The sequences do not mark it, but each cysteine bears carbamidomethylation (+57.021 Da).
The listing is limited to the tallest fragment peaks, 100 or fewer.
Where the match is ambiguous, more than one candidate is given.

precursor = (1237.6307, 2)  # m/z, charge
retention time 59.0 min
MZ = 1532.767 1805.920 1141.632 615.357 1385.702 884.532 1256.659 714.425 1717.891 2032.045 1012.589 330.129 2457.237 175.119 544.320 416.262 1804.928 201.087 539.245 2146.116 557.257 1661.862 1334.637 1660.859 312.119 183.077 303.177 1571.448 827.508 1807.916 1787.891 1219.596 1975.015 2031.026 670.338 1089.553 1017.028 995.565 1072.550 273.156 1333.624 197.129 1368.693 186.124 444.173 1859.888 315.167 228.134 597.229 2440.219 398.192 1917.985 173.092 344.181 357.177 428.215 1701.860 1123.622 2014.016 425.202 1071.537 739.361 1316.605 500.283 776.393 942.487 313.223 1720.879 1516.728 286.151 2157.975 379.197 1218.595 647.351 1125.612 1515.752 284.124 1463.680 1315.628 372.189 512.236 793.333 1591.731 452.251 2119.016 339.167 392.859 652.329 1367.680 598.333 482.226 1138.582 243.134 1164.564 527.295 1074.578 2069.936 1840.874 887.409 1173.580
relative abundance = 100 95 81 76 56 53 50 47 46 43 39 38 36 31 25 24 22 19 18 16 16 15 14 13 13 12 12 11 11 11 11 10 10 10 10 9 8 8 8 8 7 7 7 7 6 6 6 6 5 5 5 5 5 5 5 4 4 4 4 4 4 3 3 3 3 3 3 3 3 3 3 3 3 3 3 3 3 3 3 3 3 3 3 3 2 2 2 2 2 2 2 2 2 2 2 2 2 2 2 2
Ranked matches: {"EAEIGGLSGKFEDEQGLVAQLQR": "very high"}
Mass error: +0.8 ppm
Bond coverage: 21 of 22
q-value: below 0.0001
Residues whose order the peaks leave open: E1-A2
Peak assignments: {"y13": 1532.767, "y10": 1141.632, "y5": 615.357, "y12": 1385.702, "y8": 884.532, "y11": 1256.659, "y6": 714.425, "y15": 1717.891, "y19": 2032.045, "y9": 1012.589, "b3": 330.129, "y1": 175.119, "y4": 544.320, "y3": 416.262, "y16": 1804.928, "b2": 201.087, "b6-H2O": 539.245, "b6": 557.257, "y14 iso1": 1661.862, "y14": 1660.859, "b3-H2O": 312.119, "b2-H2O": 183.077, "y2": 303.177, "y7": 827.508, "y16-NH3": 1787.891, "y18": 1975.015, "b7": 670.338, "b11": 1089.553, "y9-NH3": 995.565, "int(SGK)": 273.156, "b13": 1333.624, "int(GK)": 186.124, "b18": 1859.888, "int(GGLS)": 315.167, "int(IGG)": 228.134, "y17": 1917.985, "a2": 173.092, "int(EIGG)": 357.177, "int(EQGL)": 428.215, "y10-H2O": 1123.622, "y19-H2O": 2014.016, "b4-H2O": 425.202, "b11-H2O": 1071.537, "b8-H2O": 739.361, "b13-NH3": 1316.605, "b10": 942.487, "y2-NH3": 286.151, "b12": 1218.595, "y13-NH3": 1515.752, "b13-H2O": 1315.628, "b7-H2O": 652.329, "y12-H2O": 1367.680, "y5-NH3": 598.333, "b5-H2O": 482.226, "int(EI)": 243.134, "y4-NH3": 527.295}

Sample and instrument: The specimen is from Schistosoma mansoni. Sample details: material: esophageal fragment; time: adult, 45 days after mouse infection. Protease used: trypsin.